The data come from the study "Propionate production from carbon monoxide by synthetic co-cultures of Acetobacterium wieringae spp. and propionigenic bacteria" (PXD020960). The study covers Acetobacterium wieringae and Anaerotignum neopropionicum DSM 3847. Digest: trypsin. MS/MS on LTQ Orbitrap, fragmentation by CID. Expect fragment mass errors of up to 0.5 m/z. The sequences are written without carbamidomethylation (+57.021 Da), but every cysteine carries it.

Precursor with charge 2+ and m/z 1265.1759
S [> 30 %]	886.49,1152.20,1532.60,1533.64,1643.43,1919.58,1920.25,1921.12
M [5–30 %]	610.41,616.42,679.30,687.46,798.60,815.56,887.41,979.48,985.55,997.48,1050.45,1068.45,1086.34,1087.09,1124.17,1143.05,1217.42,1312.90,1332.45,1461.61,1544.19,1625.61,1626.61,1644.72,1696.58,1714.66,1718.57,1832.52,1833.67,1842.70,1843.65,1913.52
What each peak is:
* 616.42 = y6
* 687.46 = y7 +A
* 815.56 = y8 +Q
* 886.49 = y9 +A
* 985.55 = y10 +V
* 1086.34 = y11 +T
* 1217.42 = y12 +M
* 1332.45 = y13 +D
* 1461.61 = y14 +E
* 1532.60 = y15 +A
* 1718.57 = y17 +SV
* 1919.58 = y20 +SGG
* 1152.20 = y25²⁺
* 610.41 = b7
* 997.48 = b12
* 1068.45 = b13 +A
* 1643.43 = b18
* 1714.66 = b19 +A
* 1842.70 = b20 +Q
* 1143.05 = y25-H2O²⁺
* 679.30 = b8-H2O
* 979.48 = b12-H2O
* 1050.45 = b13-H2O
* 1625.61 = b18-H2O
* 1696.58 = b19-H2O
* 887.41 = y9 isotope
* 1533.64 = y15 isotope
* 1626.61 = b18-H2O isotope
Peptide: IIGGIGVSGGSVAEDMTVAQAGLDALK - 0.50 or IIGGIGVSGGSVAEDMTVAQAGLDAIK - 0.50